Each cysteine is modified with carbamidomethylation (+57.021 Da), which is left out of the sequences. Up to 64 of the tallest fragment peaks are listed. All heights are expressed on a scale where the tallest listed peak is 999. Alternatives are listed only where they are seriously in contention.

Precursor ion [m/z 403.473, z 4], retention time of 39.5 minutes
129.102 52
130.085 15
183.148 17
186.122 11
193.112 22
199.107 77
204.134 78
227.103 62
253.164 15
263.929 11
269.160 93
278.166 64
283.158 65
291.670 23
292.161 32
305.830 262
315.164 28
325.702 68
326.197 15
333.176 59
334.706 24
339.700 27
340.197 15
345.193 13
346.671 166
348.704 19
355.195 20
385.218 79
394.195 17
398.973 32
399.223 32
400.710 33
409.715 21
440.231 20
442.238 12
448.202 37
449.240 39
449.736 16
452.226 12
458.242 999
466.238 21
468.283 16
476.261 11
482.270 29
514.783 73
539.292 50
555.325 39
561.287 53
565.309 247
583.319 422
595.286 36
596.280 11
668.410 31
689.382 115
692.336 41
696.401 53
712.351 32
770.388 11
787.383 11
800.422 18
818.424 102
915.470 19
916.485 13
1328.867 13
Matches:
1. LRDPTLPEKIDEGK	0.99
Modifications: none; Monoisotopic mass: 1609.8675 Da; Intensity explained: 81%; Cleavages seen: 10 of 13; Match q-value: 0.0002; Protein match: Elongator complex protein 1 (elp1, O59704); Position in protein: 189-202; Precursor neutral mass: 1609.863 Da
Labelled peaks: y1-H2O at 129.102, y1-NH3 at 130.085, y2-H2O at 186.122, b3++ at 193.112, internal-PT at 199.107, y2 at 204.134, internal-PE at 227.103, b2-NH3 at 253.164, b5-H2O++ at 283.158, b5++ at 292.161, y8+++ at 305.830, y3-H2O at 315.164, y3 at 333.176, b6-H2O++ at 339.700, y6++ at 345.193, b6++ at 348.704, internal-PEK at 355.195, b3 at 385.218, precursor-H2O++++ at 398.973, precursor-H2O++++ isotope at 399.223, y7-H2O++ at 400.710, y7++ at 409.715, y4 at 448.202, y8-H2O++ at 449.240, y8++ at 458.242, internal-LPEK at 468.283, b4 at 482.270, y9++ at 514.783, a5 at 555.325, y5 at 561.287, y10++ at 565.309, b5 at 583.319, a6 at 668.410, y6 at 689.382, b6 at 696.401, internal-PEKIDE at 712.351, y7 at 818.424, y8 at 915.470

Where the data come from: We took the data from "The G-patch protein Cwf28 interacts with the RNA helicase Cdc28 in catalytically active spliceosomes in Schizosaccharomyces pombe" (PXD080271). Species: Schizosaccharomyces pombe. Recorded for this sample: strain: h- cwf28-TAP::KanMX4; genotype: Cwf28 C-terminally TAP-tagged; material: tandem affinity purification eluate from cells; treatment: bait: Cwf28-TAP; medium: YE + 5S, 32 °C; extract: tandem affinity purification, tryptic digest. Digestion protease: trypsin. MS2 spectra: HCD, acquired on LTQ Orbitrap Elite.